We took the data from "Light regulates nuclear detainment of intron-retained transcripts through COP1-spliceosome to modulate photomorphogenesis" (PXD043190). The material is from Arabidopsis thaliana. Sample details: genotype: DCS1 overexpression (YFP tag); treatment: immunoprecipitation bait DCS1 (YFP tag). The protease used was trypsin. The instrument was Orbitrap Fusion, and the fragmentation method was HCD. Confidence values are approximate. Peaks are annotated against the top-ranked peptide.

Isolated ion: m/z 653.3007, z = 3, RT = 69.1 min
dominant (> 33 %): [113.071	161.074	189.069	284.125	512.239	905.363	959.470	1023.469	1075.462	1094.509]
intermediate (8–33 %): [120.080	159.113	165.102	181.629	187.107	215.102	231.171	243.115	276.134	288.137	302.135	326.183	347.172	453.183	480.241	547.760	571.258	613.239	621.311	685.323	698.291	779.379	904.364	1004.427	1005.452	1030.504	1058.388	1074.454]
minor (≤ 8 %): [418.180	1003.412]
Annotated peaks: y3 = 326.183, y6 = 621.311, y8 = 779.379, y10 = 1023.469, y10(2+) = 512.239, y11 = 1094.509, y11(2+) = 547.760, y13(2+) = 685.323, b2 = 189.069, b3 = 288.137, y10-CH4SO = 959.470, y10-H2O = 1005.452, y10-CH4SO(2+) = 480.241, y11-CH4SO = 1030.504, b6-H2O = 571.258, a2 = 161.074, internal-SV-CO = 159.113, internal-SV = 187.107, internal-VD = 215.102, internal-FQ = 276.134, internal-VDS-H2O = 284.125, internal-VDS = 302.135, internal-FQA = 347.172, imm(F) = 120.080
Candidates:
1. GMVDSVFQAPM(+15.99)GTGTHHAV - 0.90
Mods: oxidation on M11; Chemical formula: C83H128N24O27S2; Monoisotopic mass: 1956.8822 Da; Explained intensity: 70%; Bonds covered: 8 of 18; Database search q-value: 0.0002; Order not fixed by the main ion series: G1-M2, D4-V6, F7-Q8, P10-M11, G12-T13, G14-H16, H17-V19